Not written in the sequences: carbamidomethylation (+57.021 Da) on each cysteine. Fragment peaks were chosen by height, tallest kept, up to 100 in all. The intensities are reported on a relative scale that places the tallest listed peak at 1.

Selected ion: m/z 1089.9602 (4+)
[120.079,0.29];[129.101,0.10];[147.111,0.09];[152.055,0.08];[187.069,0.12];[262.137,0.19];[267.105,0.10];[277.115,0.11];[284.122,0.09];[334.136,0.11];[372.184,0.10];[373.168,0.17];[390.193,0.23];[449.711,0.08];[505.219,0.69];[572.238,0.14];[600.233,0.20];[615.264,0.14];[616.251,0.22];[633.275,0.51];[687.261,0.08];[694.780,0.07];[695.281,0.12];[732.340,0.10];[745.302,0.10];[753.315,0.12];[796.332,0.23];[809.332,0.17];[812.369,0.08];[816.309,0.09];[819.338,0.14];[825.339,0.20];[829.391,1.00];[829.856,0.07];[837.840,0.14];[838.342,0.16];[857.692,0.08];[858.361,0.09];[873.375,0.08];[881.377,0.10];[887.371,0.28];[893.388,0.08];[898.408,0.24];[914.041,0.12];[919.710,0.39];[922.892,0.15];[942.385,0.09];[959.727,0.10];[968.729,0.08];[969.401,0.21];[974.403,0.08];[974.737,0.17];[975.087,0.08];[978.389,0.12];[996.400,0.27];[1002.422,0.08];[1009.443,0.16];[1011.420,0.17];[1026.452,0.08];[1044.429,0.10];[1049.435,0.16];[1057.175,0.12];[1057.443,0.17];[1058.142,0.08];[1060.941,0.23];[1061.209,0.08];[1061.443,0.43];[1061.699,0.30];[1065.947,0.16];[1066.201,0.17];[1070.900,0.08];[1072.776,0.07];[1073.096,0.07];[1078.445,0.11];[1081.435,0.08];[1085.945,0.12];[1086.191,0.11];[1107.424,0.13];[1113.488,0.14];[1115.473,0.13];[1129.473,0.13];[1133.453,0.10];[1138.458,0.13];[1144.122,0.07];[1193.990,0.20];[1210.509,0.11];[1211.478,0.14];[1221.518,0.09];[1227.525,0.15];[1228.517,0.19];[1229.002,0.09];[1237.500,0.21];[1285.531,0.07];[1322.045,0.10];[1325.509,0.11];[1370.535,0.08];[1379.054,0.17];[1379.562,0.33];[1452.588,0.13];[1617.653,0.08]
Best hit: GEFEHSETREGETQGVAFEHESPADFQNSQS(ph)PVQDQDK
Probability: 0.99
Elemental formula: C179H263N52O74P | Monoisotopic mass: 4355.8153 Da | Precursor mass error: -0.8 ppm | Matched intensity: 75% | Source protein: RNA-binding protein 6 (RBM6, P78332) | Taxon: Homo sapiens | Precursor neutral mass: 4355.812 Da
Fragment ions: imm(F) = 120.08; y1-H2O = 129.10; y1 = 147.11; b2 = 187.07; y2 = 262.14; int. EH = 267.11; int. EF = 277.12; int. PAD = 284.12; b3 = 334.14; y3-H2O = 372.18; y3-NH3 = 373.17; y3 = 390.19; y8-H3PO4++ = 449.71; y4 = 505.22; a5 = 572.24; b5 = 600.23; y5-H2O = 615.26; y5-NH3 = 616.25; y5 = 633.28; b6 = 687.26; b12++ = 694.78; b12++ iso1 = 695.28; y6 = 732.34; b13++ = 745.30; b20+++ = 753.32; b21+++ = 796.33; b14++ = 809.33; y7-NH3 = 812.37; b7 = 816.31; b22+++ = 825.34; y7 = 829.39; b15++ = 837.84; y21+++ = 838.34; b23+++ = 857.69; b24+++ = 881.38; b16++ = 887.37; y16-H3PO4++ = 893.39; y8-H3PO4 = 898.41; y24+++ = 914.04; b25+++ = 919.71; b17++ = 922.89; y16++ = 942.39; b26+++ = 968.73; y8-H2O = 978.39; y8 = 996.40; b27+++ = 1011.42; y9-H3PO4 = 1026.45; b28+++ = 1049.44; b19++ = 1060.94; b19++ iso1 = 1061.44; b29+++ = 1078.45; y9-NH3 = 1107.42; y10-H3PO4 = 1113.49; b20++ = 1129.47; b21++ = 1193.99; y10 = 1211.48; y11-H3PO4 = 1227.53; b22-H2O++ = 1228.52; b22-NH3++ = 1229.00; b22++ = 1237.50; y11 = 1325.51; b25++ = 1379.05; b25++ iso1 = 1379.56; b26++ = 1452.59; b14 = 1617.65

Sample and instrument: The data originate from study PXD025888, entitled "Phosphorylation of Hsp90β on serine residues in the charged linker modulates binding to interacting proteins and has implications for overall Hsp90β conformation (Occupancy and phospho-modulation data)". Sample source (organism): Homo sapiens. The mass spectrometer was Orbitrap Fusion.